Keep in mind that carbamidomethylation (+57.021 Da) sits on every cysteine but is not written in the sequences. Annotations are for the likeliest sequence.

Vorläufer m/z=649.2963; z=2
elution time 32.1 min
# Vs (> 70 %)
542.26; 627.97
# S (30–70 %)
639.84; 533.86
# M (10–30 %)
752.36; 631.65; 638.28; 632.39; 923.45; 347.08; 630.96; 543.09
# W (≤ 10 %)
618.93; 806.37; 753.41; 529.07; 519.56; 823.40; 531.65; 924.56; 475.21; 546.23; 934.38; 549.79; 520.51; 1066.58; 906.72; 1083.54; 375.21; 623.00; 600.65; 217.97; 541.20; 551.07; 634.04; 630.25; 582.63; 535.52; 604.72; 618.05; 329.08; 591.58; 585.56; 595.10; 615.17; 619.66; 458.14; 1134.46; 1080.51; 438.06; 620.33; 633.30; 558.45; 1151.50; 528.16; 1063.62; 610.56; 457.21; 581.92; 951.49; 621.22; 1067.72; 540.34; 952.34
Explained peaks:
m/z 475.21: y4
m/z 638.28: y5
m/z 752.36: y6
m/z 923.45: y7
m/z 1083.54: y8
m/z 542.26: y8++
m/z 375.21: b3
m/z 546.23: b4
m/z 823.40: b6
m/z 951.49: b7
m/z 1080.51: b8
m/z 1151.50: b9
m/z 329.08: y3-H2O
m/z 457.21: y4-H2O
m/z 458.14: y4-NH3
m/z 620.33: y5-H2O
m/z 528.16: b4-H2O
m/z 529.07: b4-NH3
m/z 806.37: b6-NH3
m/z 934.38: b7-NH3
m/z 1134.46: b9-NH3
m/z 347.08: a3 or y3
m/z 639.84: p-H2O++
m/z 753.41: y6 isotope
m/z 924.56: y7 isotope
ID: DVCK[+43.0058]NYQEAK
Certainty: 90%
Explained intensity: 47% | Backbone bonds with an ion: 8 of 9 | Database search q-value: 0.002 | Measured neutral mass: 1296.578 Da

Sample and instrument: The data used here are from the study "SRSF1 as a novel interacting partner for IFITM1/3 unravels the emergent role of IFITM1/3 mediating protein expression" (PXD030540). The sample is from Homo sapiens. The sample: strain: SiHa; material: cell lysate streptavidin pull-down eluate; time: 24 h after transfection; extract: streptavidin affinity purification; silac mix: SBP-IFITM1 pull-down vs SBP-empty vector pull-down. The peptides come from proteins digested with trypsin. The measurements used LTQ Orbitrap Elite as the mass spectrometer and CID for fragmentation. Fragment masses are of low resolution, good to about 0.5 m/z.